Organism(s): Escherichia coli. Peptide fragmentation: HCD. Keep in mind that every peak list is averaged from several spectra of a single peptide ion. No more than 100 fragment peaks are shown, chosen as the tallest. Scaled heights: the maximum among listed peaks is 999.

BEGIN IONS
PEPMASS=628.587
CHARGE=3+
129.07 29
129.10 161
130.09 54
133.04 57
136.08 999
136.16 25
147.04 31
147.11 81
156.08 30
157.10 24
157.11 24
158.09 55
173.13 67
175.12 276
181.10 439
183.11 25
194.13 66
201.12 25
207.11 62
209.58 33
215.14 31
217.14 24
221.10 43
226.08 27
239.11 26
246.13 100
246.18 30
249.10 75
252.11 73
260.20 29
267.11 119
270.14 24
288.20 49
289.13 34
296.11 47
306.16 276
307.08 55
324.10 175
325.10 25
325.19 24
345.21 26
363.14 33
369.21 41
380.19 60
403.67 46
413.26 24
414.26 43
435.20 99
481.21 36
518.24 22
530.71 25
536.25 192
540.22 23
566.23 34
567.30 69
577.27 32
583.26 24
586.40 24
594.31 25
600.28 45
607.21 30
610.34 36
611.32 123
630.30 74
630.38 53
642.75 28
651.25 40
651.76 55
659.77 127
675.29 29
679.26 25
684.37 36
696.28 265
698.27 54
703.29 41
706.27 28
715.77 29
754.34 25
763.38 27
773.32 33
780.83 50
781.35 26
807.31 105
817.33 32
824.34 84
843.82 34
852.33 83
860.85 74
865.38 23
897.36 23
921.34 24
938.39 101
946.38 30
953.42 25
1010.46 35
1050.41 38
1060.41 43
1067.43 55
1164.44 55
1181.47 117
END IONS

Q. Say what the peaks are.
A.
  175.12 y1
  306.16 y2
  435.20 y3
  536.25 y4
  696.28 y5
  824.34 y6
  938.39 y7
  1067.43 y8
  1181.47 y9
  659.77 y10^2
  780.83 y12^2
  860.85 y13^2
  324.10 b2
  566.23 b4
  703.29 b5
  817.33 b6
  946.38 b7
  1060.41 b8
  530.71 b8^2
  157.11 y1-H2O
  158.09 y1-NH3
  289.13 y2-NH3
  518.24 y4-H2O
  679.26 y5-NH3
  807.31 y6-NH3
  403.67 y6-H2O^2
  1050.41 y8-NH3
  1164.44 y9-NH3
  651.25 y10-NH3^2
  715.77 y11-NH3^2
  852.33 y13-NH3^2
  296.11 a2
  675.29 a5
  239.11 internal EH-CO
  249.10 internal EH-H2O
  252.11 internal HN
  267.11 internal EH
  380.19 internal IEH
  540.22 internal C[Carbamidomethyl]IEH
  133.04 imm(C(cam))
  136.08 imm(Y)
  325.10 b2+i
  651.76 y10-NH3^2+i

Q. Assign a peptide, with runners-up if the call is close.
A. YC[Carbamidomethyl]IEHNENQC[Carbamidomethyl]TEMR
ID confidence: 0.99

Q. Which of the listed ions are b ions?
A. b2, b4, b5, b6, b7 and b8.

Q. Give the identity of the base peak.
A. mz=136.08; ion=imm(Y); description=the immonium ion of tyrosine